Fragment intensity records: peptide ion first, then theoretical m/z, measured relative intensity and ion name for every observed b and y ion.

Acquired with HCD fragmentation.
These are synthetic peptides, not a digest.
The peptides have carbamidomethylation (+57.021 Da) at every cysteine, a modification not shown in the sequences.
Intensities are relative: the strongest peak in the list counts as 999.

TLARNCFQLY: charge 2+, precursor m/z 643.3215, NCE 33
peak 182.0812 I=360 y1
peak 215.1390 I=230 b2
peak 286.1761 I=20 b3
peak 295.1652 I=290 y2
peak 358.6790 I=90 b6^2+
peak 432.2133 I=80 b7^2+
peak 442.2773 I=70 b4
peak 496.2426 I=100 b8^2+
peak 552.7845 I=70 b9^2+
peak 556.3202 I=70 b5
peak 716.3508 I=300 b6
peak 863.4193 I=430 b7
peak 991.4778 I=999 b8
peak 1000.4669 I=30 y7
peak 1071.5040 I=150 y8
peak 1104.5619 I=100 b9

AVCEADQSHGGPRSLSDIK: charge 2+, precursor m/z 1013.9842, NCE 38
peak 147.1128 I=440 y1
peak 171.1128 I=320 b2
peak 260.1969 I=719 y2
peak 331.1435 I=689 b3
peak 375.2238 I=90 y3
peak 460.1860 I=250 b4
peak 462.2558 I=250 y4
peak 531.2231 I=250 b5
peak 646.2501 I=90 b6
peak 691.3628 I=80 y13^2+
peak 726.8179 I=80 b14^2+
peak 784.3948 I=120 y15^2+
peak 848.9161 I=100 y16^2+
peak 861.3407 I=70 b8
peak 884.3894 I=779 b17^2+
peak 915.5258 I=220 y8
peak 928.9314 I=410 y17^2+
peak 972.5472 I=380 y9
peak 998.3996 I=90 b9
peak 1029.5687 I=999 y10
peak 1166.6277 I=450 y11
peak 1253.6597 I=539 y12
peak 1381.7183 I=360 y13
peak 1496.7452 I=120 y14
peak 1567.7823 I=100 y15

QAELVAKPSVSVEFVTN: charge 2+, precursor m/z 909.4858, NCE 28
peak 133.0608 I=220 y1
peak 200.1030 I=190 b2
peak 234.1084 I=879 y2
peak 329.1456 I=220 b3
peak 333.1768 I=180 y3
peak 442.2296 I=200 b4
peak 480.2453 I=90 y4
peak 541.2980 I=370 b5
peak 555.8113 I=50 b11^2+
peak 605.3455 I=40 b12^2+
peak 612.3351 I=300 b6
peak 669.8668 I=999 b13^2+
peak 740.4301 I=140 b7
peak 743.4010 I=370 b14^2+
peak 792.9352 I=90 b15^2+
peak 843.4590 I=130 b16^2+
peak 845.4565 I=120 y16^2+
peak 1023.5833 I=100 b10
peak 1078.5415 I=140 y10
peak 1110.6154 I=50 b11
peak 1206.6365 I=90 y11
peak 1209.6837 I=120 b12
peak 1277.6736 I=100 y12
peak 1338.7263 I=320 b13
peak 1376.7421 I=60 y13
peak 1485.7948 I=160 b14
peak 1584.8632 I=160 b15